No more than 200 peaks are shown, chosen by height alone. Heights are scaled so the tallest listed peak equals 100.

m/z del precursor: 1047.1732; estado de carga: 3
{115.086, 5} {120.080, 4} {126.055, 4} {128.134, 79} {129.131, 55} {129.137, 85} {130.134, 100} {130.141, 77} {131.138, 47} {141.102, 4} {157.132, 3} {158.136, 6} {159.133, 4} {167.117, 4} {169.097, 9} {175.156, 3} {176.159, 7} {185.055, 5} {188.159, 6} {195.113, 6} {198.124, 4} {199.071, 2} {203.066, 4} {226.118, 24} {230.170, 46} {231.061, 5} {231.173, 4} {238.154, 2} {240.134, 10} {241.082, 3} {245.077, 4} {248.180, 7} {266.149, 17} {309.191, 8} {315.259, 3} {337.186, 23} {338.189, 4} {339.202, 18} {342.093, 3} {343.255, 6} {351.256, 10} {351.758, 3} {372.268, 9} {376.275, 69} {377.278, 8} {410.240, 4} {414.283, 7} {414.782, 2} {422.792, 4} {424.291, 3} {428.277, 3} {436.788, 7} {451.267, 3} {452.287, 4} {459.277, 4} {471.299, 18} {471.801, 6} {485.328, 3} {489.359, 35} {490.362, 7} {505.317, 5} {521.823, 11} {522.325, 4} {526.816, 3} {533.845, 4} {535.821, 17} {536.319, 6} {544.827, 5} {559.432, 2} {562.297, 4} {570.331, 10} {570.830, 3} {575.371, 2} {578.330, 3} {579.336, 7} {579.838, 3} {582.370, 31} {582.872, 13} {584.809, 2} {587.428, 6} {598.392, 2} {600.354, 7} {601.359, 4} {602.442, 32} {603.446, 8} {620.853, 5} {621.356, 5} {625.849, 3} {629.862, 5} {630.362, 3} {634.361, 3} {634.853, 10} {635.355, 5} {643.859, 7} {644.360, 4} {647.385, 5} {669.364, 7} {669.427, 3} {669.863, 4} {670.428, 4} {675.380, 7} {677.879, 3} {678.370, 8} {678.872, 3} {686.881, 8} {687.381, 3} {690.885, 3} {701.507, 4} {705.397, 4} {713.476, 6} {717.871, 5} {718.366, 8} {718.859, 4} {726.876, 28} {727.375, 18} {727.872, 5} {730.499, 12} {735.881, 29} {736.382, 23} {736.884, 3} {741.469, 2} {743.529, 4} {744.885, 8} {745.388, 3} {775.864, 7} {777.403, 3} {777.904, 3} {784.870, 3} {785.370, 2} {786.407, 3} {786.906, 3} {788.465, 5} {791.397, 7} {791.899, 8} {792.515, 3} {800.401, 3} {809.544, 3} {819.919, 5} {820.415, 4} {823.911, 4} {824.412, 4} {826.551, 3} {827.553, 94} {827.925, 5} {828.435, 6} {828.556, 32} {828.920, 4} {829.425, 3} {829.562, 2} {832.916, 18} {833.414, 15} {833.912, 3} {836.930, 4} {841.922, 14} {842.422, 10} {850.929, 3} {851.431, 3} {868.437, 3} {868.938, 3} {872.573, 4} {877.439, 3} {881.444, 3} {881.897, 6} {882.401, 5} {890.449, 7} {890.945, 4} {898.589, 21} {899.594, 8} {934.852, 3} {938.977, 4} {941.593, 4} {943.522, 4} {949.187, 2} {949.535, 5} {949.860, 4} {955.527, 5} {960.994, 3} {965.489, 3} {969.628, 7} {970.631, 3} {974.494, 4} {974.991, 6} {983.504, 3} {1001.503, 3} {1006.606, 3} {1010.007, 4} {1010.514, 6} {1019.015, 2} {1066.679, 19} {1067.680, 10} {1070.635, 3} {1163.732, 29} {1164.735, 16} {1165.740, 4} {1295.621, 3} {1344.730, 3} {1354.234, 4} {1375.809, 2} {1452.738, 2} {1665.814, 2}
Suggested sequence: [TMT6plex]-K[TMT6plex]RES[Phospho]ESES[Phospho]DET[Phospho]PPAAPQLIK[TMT6plex] (confidence 0.98)
Formula: C117[13C]12H217N29[15N]3O51P3
Matched intensity: 64%
Protein: H/ACA ribonucleoprotein complex subunit DKC1 (DKC1, O60832)
Order not shown by the fragments: S4-E5, S6-T11
Peak annotations: y(1) at 376.28; y(2) at 489.36; y(3) at 602.44; y(4) at 730.50; y(5) at 827.55; y(5)^2+ at 414.28; y(6) at 898.59; y(7) at 969.63; y(8) at 1066.68; y(8)^2+ at 533.85; y(9) at 1163.73; y(9)^2+ at 582.37; b(1) at 587.43; b(2) at 743.53; b(2)^2+ at 372.27; b(3) at 872.57; b(3)^2+ at 436.79; b(5)^2+ at 584.81; y(4)-17 at 713.48; y(11)-98 at 1375.81; b(3)-17^2+ at 428.28; b(4)-98 at 941.59; b(4)-98^2+ at 471.30; b(5)-98 at 1070.64; b(5)-98^2+ at 535.82; b(6)-98^2+ at 579.34; b(7)-98^2+ at 643.86; b(9)-98^2+ at 784.87; a(1) at 559.43; int. PA-28 at 141.10; int. PP-28 at 167.12; int. PA at 169.10; int. PP at 195.11; int. PQ-28 at 198.12; int. PQ at 226.12; int. PAA at 240.13; int. DE at 245.08; int. PPA at 266.15; int. PPAA at 337.19; int. PQL at 339.20; int. APQL at 410.24; int. PQLI at 452.29; int. PPAAPQ at 562.30; int. PAAPQL at 578.33; cleaved tag at 230.17; tag reporter at 128.13; tag reporter at 129.13; tag reporter at 129.14; tag reporter at 130.13; tag reporter at 130.14; tag reporter at 131.14; cleaved tag 13C at 231.17; int. PPAA 13C at 338.19; y(1) 13C at 377.28; y(5)^2+ 13C at 414.78; b(4)-98^2+ 13C at 471.80; y(2) 13C at 490.36; b(5)-98^2+ 13C at 536.32; b(6)-98^2+ 13C at 579.84; y(9)^2+ 13C at 582.87; y(3) 13C at 603.45; b(7)-98^2+ 13C at 644.36; b(9)-98^2+ 13C at 785.37; y(5) 13C at 828.56; y(5) 13C2 at 829.56; y(6) 13C at 899.59; y(7) 13C at 970.63; y(8) 13C at 1067.68; y(9) 13C at 1164.74; y(9) 13C2 at 1165.74

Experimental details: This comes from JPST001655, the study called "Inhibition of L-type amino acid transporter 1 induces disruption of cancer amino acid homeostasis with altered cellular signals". The sample derives from Homo sapiens. The sample: material: biliary tract cancer cells; strain: KKU-213; time: 30 min; extract: Fe(III)-IMAC phosphopeptide enrichment. For digestion, trypsin was used. Measurements were performed with Q Exactive as the instrument.